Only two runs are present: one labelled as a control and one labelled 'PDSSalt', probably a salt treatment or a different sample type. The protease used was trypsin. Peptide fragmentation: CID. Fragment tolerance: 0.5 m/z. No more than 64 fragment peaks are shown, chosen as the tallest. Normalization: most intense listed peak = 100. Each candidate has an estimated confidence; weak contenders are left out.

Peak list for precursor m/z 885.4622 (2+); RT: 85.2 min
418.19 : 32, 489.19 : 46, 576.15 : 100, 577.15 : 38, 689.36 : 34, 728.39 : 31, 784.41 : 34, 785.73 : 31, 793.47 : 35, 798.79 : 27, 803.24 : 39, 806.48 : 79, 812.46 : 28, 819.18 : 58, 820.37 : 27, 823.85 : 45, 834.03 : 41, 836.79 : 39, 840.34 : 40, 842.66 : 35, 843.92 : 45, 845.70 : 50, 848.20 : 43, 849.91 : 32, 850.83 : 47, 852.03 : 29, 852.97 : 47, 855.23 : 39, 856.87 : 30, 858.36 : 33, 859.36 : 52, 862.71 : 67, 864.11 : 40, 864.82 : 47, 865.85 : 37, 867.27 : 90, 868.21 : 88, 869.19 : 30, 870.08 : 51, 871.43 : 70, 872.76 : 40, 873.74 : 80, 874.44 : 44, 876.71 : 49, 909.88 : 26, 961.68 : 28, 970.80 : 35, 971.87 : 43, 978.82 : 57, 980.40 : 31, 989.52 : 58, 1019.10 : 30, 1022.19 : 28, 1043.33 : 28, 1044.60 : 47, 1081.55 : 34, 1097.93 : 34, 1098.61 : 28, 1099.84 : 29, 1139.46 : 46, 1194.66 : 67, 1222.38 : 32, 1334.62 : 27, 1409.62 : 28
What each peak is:
y3 +GWR: 418.19
y4 +A: 489.19
y5 +S: 576.15
y6 +L: 689.36
y9 +QQV: 1044.60
y14++: 806.48
b10: 1081.55
b11 +L: 1194.66
b14 +SAG: 1409.62
b13-H2O: 1334.62
p-H2O++: 876.71
y5 M+1: 577.15
ID: SAPEELVQQVLSAGWR - probable
Modifications: none; Elemental formula: C78H124N22O25; Calculated mass: 1768.9108 Da; Error: -0.5 ppm; Intensity explained: 21%; Bond coverage: 7 of 15; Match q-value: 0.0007; Residues whose order the peaks leave open: S1-A2, P3-V7, Q8-V10, W15-R16